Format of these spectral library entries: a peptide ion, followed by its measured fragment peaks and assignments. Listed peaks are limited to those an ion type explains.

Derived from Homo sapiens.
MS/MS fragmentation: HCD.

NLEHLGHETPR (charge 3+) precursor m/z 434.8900
m=110.072 h=0.45 (immonium H)
m=175.119 h=0.17 (y1)
m=200.139 h=0.82 (a2)
m=223.155 h=0.11 (int. HL-CO)
m=228.134 h=0.12 (b2)
m=249.098 h=0.34 (int. EH-H2O)
m=251.150 h=0.15 (int. HL)
m=255.145 h=0.10 (y2-NH3)
m=267.109 h=0.32 (int. EH)
m=272.172 h=0.21 (y2)
m=320.164 h=0.23 (y5(2+))
m=348.675 h=0.12 (y6(2+))
m=362.182 h=0.14 (int. LEH-H2O)
m=373.220 h=0.33 (y3)
m=380.194 h=0.21 (int. LEH)
m=405.217 h=0.21 (y7(2+))
m=429.215 h=0.11 (precursor-NH3(3+))
m=473.746 h=0.56 (y8(2+))
m=484.253 h=0.10 (y4-H2O)
m=502.262 h=0.45 (y4)
m=529.263 h=0.49 (y9-H2O(2+))
m=538.267 h=0.32 (y9(2+))
m=594.811 h=0.11 (y10(2+))
m=639.322 h=0.23 (y5)
m=696.343 h=1.00 (y6)
m=809.426 h=0.55 (y7)
ID confidence: 99%

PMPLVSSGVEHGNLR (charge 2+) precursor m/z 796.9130
m=175.118 h=0.05 (y1)
m=183.149 h=0.39 (int. PL-CO)
m=201.105 h=0.18 (a2)
m=211.144 h=0.53 (int. PL)
m=229.100 h=0.18 (b2)
m=310.211 h=0.17 (int. PLV)
m=439.240 h=0.07 (b4)
m=459.268 h=0.20 (y4)
m=484.750 h=0.07 (y9(2+))
m=577.799 h=0.09 (y11(2+))
m=596.323 h=0.32 (y5)
m=673.858 h=0.05 (y13-H2O(2+))
m=682.865 h=0.50 (y13(2+))
m=725.374 h=0.18 (y6)
m=881.448 h=0.18 (y8)
m=968.494 h=0.29 (y9)
m=1055.522 h=1.00 (y10)
m=1154.580 h=0.29 (y11)
m=1364.738 h=0.29 (y13)
ID confidence: 99%